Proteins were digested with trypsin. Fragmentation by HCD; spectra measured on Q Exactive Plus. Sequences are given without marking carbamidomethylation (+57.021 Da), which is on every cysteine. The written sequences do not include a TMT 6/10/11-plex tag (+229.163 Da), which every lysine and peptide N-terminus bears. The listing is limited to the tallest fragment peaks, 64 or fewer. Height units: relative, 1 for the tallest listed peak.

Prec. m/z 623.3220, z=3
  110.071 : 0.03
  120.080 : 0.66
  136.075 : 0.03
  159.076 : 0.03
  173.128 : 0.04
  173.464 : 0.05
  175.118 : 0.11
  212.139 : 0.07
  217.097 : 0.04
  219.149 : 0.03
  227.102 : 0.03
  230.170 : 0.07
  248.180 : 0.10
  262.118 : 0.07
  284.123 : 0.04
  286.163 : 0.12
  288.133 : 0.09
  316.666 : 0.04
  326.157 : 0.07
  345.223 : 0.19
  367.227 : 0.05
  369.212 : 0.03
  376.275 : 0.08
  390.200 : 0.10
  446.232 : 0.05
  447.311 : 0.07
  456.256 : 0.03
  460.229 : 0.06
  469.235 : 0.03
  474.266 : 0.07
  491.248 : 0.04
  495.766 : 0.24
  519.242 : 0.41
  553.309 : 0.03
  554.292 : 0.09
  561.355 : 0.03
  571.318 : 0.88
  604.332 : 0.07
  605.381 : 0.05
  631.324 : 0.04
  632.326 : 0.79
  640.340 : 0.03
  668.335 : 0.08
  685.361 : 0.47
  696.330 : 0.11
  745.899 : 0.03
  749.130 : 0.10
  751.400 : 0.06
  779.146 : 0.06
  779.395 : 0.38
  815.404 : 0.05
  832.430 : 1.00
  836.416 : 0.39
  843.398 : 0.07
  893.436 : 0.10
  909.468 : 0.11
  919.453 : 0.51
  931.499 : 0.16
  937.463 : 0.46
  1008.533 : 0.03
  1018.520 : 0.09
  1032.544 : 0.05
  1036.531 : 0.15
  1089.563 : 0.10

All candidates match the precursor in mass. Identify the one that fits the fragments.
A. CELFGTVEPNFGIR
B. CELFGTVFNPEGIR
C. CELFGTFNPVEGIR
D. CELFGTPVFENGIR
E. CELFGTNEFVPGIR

Final answer: B, CELFGTVFNPEGIR.

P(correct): 99%
Explained peaks:
* 120.080 = imm F
* 159.076 = GT internal
* 175.118 = y1
* 227.102 = PE internal
* 230.170 = intact tag
* 262.118 = FN internal
* 284.123 = PEG internal
* 286.163 = y5^2
* 345.223 = y3
* 390.200 = b1
* 456.256 = y4-H2O
* 474.266 = y4
* 491.248 = a2
* 519.242 = b2
* 553.309 = y5-H2O
* 554.292 = y5-NH3
* 571.318 = y5
* 604.332 = a3
* 632.326 = b3
* 668.335 = y6-NH3
* 685.361 = y6
* 751.400 = a4
* 779.395 = b4
* 815.404 = y7-NH3
* 832.430 = y7
* 836.416 = b5
* 909.468 = a6
* 919.453 = b6-H2O
* 931.499 = y8
* 937.463 = b6
* 1008.533 = a7
* 1018.520 = b7-H2O
* 1032.544 = y9
* 1036.531 = b7
* 1089.563 = y10